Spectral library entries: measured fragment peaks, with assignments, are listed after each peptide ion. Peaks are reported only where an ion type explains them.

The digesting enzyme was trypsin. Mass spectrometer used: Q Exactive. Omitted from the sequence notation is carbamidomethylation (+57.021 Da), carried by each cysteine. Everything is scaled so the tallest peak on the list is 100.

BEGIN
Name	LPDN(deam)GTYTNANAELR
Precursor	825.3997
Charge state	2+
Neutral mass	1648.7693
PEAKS
136.076 | 47 "imm. Y"
175.119 | 45 "y1"
183.150 | 29 "a2"
185.092 | 39 "internal-PD-CO"
211.144 | 15 "b2"
213.087 | 65 "internal-PD"
271.176 | 10 "y2-NH3"
288.204 | 54 "y2"
326.171 | 10 "b3"
328.114 | 42 "internal-PDN(deam)"
385.136 | 12 "internal-PDN(deam)G"
441.196 | 14 "b4"
488.283 | 13 "y4"
602.326 | 15 "y5"
673.362 | 42 "y6"
787.408 | 38 "y7"
888.457 | 99 "y8"
1051.520 | 73 "y9"
1152.570 | 35 "y10"
1209.594 | 100 "y11"
1307.590 | 16 "y12-NH3"
1324.616 | 75 "y12"
1421.621 | 19 "y13-H2O"
1439.641 | 82 "y13"
1536.687 | 44 "y14"
END
Est. probability: 90%